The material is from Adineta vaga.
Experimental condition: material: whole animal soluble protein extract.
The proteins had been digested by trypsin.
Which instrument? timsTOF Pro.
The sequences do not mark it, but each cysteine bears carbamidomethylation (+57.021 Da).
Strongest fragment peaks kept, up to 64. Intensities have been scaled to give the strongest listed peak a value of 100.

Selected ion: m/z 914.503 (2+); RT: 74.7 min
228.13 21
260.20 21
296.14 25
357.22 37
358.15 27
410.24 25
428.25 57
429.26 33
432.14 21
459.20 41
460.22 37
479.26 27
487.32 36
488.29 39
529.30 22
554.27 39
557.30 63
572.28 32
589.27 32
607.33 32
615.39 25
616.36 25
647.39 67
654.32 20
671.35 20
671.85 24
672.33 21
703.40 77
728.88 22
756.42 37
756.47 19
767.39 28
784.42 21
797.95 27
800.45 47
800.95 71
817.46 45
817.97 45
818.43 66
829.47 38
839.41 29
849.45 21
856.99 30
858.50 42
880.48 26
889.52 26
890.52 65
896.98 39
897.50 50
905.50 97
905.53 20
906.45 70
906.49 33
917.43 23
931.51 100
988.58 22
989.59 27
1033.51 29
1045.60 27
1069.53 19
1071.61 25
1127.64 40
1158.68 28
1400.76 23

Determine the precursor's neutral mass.
1826.991 Da, obtained as 2 × (m/z − 1.00728).

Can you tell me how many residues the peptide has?
Residues: 16.

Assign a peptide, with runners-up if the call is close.
DLKAENLLLDSELNIK
Confidence: 99%
Alternatives: n/a

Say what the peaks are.
y8 = 931.51; precursor-H2O^2+ = 905.50; y6 = 703.40; y14^2+ M+1 = 800.95; y7 = 818.43; b5 = 557.30; b4 = 428.25; b8 = 897.50; y14^2+ = 800.45; b3 = 357.22; y4 = 487.32; y15^2+ = 856.99; b7-NH3 = 767.39; b8-NH3 = 880.48; b4-H2O = 410.24; y5 = 616.36; y12 = 1400.76; a5 = 529.30; b7 = 784.42; y2 = 260.20; b12^2+ = 671.35; b6-NH3 = 654.32
Probably mixed in: MTVQELHVELPYVIR, 2+, precursor 914.00. Ions: b4 = 460.22; b5 = 589.27; y5 = 647.39; b7 = 839.41; y7 = 889.52; y8 = 988.58